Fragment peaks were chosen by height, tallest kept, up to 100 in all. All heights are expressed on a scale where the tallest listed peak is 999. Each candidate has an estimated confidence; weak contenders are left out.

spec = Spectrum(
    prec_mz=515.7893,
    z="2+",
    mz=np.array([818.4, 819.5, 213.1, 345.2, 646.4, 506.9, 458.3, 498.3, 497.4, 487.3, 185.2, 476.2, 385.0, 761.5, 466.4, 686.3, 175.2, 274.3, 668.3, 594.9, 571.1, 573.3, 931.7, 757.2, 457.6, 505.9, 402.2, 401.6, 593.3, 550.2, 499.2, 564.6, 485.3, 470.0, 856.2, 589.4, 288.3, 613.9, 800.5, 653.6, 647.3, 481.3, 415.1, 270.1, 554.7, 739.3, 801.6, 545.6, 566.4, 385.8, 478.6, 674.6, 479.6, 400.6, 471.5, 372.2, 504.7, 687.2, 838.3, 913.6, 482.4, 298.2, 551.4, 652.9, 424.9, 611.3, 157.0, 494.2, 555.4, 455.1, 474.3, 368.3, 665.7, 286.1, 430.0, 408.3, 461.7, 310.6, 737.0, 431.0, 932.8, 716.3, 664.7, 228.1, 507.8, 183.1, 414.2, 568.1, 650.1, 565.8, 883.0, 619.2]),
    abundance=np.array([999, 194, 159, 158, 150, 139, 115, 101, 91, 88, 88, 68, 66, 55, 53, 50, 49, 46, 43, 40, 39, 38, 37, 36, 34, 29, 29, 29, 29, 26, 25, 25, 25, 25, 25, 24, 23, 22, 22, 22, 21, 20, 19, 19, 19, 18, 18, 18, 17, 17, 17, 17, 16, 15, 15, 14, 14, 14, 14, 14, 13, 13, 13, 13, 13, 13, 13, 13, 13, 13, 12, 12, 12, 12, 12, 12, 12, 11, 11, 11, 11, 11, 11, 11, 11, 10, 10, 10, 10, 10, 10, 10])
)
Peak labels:
- y1 +R, 175.2
- y2 +V, 274.3
- y3 +A, 345.2
- y4 +L, 458.3
- y5 +M, 589.4
- y6 +G, 646.4
- y7 +D, 761.5
- y8 +G, 818.4
- y9 +L, 931.7
- y9 2+, 466.4
- b2 +VL, 213.1
- b6, 573.3
- b7 +L, 686.3
- y8-H2O, 800.5
- b7-H2O, 668.3
- a2, 185.2
- p-H2O 2+, 506.9
- y6 isotope, 647.3
- b7 isotope, 687.2
- y8 isotope, 819.5
- y9 isotope, 932.8
Suggested sequence: VLGDGMLAVR - secure
Mass error: -0.1 ppm
Bonds covered: 9 of 9
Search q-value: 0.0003
Order not shown by the fragments: none

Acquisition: The sample derives from Oryza sativa. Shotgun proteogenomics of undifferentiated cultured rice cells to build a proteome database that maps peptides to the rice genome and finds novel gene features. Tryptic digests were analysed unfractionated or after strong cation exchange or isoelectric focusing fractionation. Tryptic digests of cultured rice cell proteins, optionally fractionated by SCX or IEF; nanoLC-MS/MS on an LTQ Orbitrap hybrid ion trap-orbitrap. The sample: material: undifferentiated cultured cells; extract: tryptic digest. The digestion used trypsin. Spectra were acquired on LTQ Orbitrap. Fragment tolerance: 0.5 m/z.